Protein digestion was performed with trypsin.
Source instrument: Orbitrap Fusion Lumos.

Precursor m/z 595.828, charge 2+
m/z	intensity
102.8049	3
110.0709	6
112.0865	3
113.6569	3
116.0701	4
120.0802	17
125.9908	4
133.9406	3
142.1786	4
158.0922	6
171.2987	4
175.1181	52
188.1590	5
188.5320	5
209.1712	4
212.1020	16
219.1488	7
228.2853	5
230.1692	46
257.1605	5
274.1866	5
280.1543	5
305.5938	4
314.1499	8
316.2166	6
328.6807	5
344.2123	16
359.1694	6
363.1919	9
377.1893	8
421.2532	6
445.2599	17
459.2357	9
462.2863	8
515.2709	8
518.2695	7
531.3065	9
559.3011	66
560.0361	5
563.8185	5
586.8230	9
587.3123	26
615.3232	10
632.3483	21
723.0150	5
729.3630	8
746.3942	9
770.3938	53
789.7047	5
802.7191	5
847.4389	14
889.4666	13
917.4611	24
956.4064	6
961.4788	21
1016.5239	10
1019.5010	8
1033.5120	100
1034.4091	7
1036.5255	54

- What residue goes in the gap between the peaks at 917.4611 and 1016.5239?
  Peak-to-peak difference 99.0628; matches valine (V), residue mass 99.0684.

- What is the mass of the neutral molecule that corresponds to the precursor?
  From (m/z − 1.00728) × 2 we get 1189.641 Da.

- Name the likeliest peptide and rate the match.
  [+229.1629]-NTNPNFVR - near certain, 99%

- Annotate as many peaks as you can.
  m/z 112.0865: R-NH3 immonium
m/z 120.0802: F immonium
m/z 158.0922: y1-NH3
m/z 175.1181: y1
m/z 212.1020: int(NP)
m/z 230.1692: whole tag
m/z 257.1605: y2-NH3
m/z 274.1866: y2
m/z 316.2166: a1
m/z 344.2123: b1
m/z 359.1694: int(PNF)
m/z 421.2532: y3
m/z 445.2599: b2
m/z 518.2695: y4-NH3
m/z 531.3065: a3
m/z 559.3011: b3
m/z 586.8230: p-H2O++
m/z 587.3123: p-NH3++
m/z 615.3232: y5-NH3
m/z 632.3483: y5
m/z 729.3630: y6-NH3
m/z 746.3942: y6
m/z 770.3938: b5
m/z 847.4389: y7
m/z 889.4666: a6
m/z 917.4611: b6
m/z 1016.5239: b7

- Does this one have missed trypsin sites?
  No.

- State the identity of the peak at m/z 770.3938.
  m/z 770.3938 represents b5, namely the first 5 residues (NTNPN), charge 1+.

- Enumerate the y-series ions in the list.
  y1, y2, y3, y5, y6 and y7.

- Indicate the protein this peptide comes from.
  Myosin heavy chain 10 (MYH10, A0ABI7Z1Y0), residues 691 to 698; it is shared, with other genes numbering 1.